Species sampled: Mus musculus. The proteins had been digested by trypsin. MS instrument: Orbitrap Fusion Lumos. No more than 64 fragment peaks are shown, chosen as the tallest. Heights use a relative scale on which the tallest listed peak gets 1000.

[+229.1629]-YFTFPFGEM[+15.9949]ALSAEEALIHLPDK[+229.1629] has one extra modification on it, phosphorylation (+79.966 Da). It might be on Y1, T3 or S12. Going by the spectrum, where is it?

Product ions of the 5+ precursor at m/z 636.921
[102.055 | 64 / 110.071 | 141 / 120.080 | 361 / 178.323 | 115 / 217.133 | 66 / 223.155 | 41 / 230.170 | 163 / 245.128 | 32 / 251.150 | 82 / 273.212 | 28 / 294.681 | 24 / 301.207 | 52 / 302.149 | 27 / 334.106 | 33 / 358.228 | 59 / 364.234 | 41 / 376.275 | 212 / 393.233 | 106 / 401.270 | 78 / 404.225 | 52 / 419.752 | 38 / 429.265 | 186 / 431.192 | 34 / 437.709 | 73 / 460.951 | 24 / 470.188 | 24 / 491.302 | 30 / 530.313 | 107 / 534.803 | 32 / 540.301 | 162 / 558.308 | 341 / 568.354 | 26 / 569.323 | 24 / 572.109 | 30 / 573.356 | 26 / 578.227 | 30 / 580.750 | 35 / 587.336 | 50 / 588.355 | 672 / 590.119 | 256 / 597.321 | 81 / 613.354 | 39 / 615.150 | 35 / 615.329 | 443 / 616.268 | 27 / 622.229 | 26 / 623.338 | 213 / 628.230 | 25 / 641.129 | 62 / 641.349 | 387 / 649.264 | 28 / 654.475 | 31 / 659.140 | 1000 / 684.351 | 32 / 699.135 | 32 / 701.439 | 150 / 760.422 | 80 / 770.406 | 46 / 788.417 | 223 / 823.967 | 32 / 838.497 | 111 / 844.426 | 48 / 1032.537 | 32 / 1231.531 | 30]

The peptide is [+229.1629]-YFTFPFGEM[+15.9949]ALS[+79.9663]AEEALIHLPDK[+229.1629], with the modification on S12. Modification at S12 explains b3 at 641.349, b4 at 788.417 and b6 at 1032.537; modification at T3 does not. Evidence: b2 at 540.301, b3 at 641.349 and b4 at 788.417. Fits S12. Does not fit Y1.

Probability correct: 0.99
Assignments: y3 = 588.355; b3 = 641.349; immonium F = 120.080; b4 = 788.417; b3-H2O = 623.338; y1 = 376.275; whole tag = 230.170; b2 = 540.301; y4 = 701.439; immonium H = 110.071; y5 = 838.497; b1 = 393.233; int IH = 251.150; a4 = 760.422; int FP-CO = 217.133; immonium E = 102.055; b4-H2O = 770.406; int IH-CO = 223.155; int LIH = 364.234; a3 = 613.354; y5++ = 419.752; int PFGE = 431.192; int GEM[+15.9949] = 334.106; y13-H3PO4++ = 823.967; int FP = 245.128; b6 = 1032.537; y2 = 491.302; int PFGEM[+15.9949] = 578.227; int PFGEM[+15.9949]A = 649.264; int PFG = 302.149; y8++ = 568.354; y3++ = 294.681